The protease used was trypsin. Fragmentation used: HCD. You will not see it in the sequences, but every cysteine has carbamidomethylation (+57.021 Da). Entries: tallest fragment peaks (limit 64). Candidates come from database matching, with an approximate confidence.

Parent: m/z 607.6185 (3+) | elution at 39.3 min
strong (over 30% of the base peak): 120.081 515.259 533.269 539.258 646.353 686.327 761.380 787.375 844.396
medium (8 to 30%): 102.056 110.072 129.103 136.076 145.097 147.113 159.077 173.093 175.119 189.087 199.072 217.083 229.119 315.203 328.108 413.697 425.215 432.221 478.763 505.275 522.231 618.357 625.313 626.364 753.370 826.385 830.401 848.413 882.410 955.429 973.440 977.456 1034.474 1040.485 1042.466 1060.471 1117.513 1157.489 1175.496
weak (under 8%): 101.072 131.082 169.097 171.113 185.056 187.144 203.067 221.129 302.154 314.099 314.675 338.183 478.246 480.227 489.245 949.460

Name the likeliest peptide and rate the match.
RTSSTLDSEGTFNSYR, secure, 99%

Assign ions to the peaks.
102.056 immonium E | 120.081 immonium F | 131.082 int. GT-CO | 136.076 immonium Y | 159.077 int. GT | 175.119 y1+ | 185.056 int. DS-H2O | 189.087 int. TS | 199.072 int. SE-H2O | 203.067 int. DS | 217.083 int. SE | 229.119 int. LD | 314.675 b6-H2O++ | 338.183 y2+ | 413.697 y7-H2O++ | 425.215 y3+ | 432.221 b4+ | 480.227 b9-H2O++ | 505.275 a5+ | 515.259 b5-H2O+ | 522.231 y4-NH3+ | 533.269 b5+ | 539.258 y4+ | 618.357 a6+ | 646.353 b6+ | 686.327 y5+ | 761.380 b7+ | 787.375 y6+ | 826.385 y7-H2O+ | 830.401 b8-H2O+ | 844.396 y7+ | 848.413 b8+ | 949.460 a9+ | 955.429 y8-H2O+ | 973.440 y8+ | 977.456 b9+ | 1034.474 b10+ | 1042.466 y9-H2O+ | 1060.471 y9+ | 1117.513 b11-H2O+ | 1157.489 y10-H2O+ | 1175.496 y10+

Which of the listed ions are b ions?
b4, b5, b6, b7, b8, b9 and b10.